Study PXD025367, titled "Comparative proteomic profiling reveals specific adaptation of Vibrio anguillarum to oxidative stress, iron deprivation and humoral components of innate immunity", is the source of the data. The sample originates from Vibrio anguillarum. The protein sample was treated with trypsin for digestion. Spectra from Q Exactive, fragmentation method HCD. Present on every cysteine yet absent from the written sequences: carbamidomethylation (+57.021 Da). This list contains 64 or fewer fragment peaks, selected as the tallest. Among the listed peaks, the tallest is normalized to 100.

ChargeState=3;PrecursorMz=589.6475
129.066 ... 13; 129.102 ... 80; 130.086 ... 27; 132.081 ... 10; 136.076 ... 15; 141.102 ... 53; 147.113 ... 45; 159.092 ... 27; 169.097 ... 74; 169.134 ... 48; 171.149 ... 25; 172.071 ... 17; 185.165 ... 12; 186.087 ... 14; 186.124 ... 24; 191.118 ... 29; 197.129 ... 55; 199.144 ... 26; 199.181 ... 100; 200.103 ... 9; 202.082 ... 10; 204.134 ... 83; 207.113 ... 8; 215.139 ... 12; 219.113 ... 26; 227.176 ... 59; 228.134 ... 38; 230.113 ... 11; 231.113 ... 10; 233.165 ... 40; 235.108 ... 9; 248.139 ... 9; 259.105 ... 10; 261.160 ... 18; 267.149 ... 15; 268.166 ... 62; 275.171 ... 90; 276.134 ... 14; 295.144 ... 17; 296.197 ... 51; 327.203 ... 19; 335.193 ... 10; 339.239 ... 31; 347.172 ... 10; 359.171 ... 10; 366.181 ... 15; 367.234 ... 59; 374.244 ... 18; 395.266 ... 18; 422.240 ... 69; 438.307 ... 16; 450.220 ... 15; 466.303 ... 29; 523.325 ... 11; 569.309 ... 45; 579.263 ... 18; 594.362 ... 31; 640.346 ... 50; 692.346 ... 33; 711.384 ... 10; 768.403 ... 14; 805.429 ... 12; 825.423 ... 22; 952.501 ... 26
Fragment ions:
y1 147.113
y2 204.134
y3 275.171
y4 422.240
y5 569.309
y6 640.346
y7 711.384
y8 768.403
y9 825.423
b2 169.097
b3 268.166
b4 367.234
b5 466.303
b6 594.362
y1-H2O 129.102
y1-NH3 130.086
y2-H2O 186.124
a2 141.102
a4 339.239
a5 438.307
int GA 129.066
int PV-CO 169.134
int VV-CO 171.149
int NG 172.071
int GGA 186.087
int AF-CO 191.118
int PV 197.129
int VV 199.144
int GAA 200.103
int SN 202.082
int FS-CO 207.113
int AF 219.113
int VQ 228.134
int FS 235.108
int QF-CO 248.139
int SNG 259.105
int FF-CO 267.149
int QF 276.134
int FF 295.144
int PVV 296.197
int VVQ 327.203
int GAAF 347.172
int AFF 366.181
int PVVV 395.266
int PVVVQ 523.325
Call: APVVVQFSNGGAAFFAGK (0.99)
Theoretical neutral mass: 1765.9152 Da; Mass error: +3.1 ppm; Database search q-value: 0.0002; Protein's organism: Vibrio anguillarum; Order taken from the database: A1-P2, F7-N9